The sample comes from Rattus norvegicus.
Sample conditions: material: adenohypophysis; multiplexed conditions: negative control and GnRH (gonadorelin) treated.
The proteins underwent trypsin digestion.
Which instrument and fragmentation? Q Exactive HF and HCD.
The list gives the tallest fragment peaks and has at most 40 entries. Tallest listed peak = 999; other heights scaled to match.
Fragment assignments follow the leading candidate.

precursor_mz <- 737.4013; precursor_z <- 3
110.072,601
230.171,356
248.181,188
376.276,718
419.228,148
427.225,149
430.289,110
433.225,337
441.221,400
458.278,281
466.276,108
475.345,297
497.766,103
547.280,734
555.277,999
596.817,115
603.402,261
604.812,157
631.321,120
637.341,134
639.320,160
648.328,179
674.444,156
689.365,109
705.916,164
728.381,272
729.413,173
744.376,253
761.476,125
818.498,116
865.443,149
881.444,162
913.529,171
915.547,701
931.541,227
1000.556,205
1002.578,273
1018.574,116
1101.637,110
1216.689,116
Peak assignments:
ion	m/z
imm. H	110.072
intact tag	230.171
y1	376.276
b5²⁺	441.221
y7²⁺	458.278
y2	475.345
b6²⁺	497.766
b7²⁺	555.277
y3	603.402
b8²⁺	604.812
b9-H2O²⁺	639.320
b9²⁺	648.328
y4	674.444
b4	728.381
y5	761.476
y6	818.498
b5	881.444
y7	915.547
y8	1002.578
y9	1101.637
y10	1216.689
Top hit: [+229.1629]-TYFSH[+15.9949]IDVSPGSAQVK[+229.1629]
Confidence: moderate, 65%
Alternatives: something else - very low, 35%
Precursor neutral mass: 2209.182 Da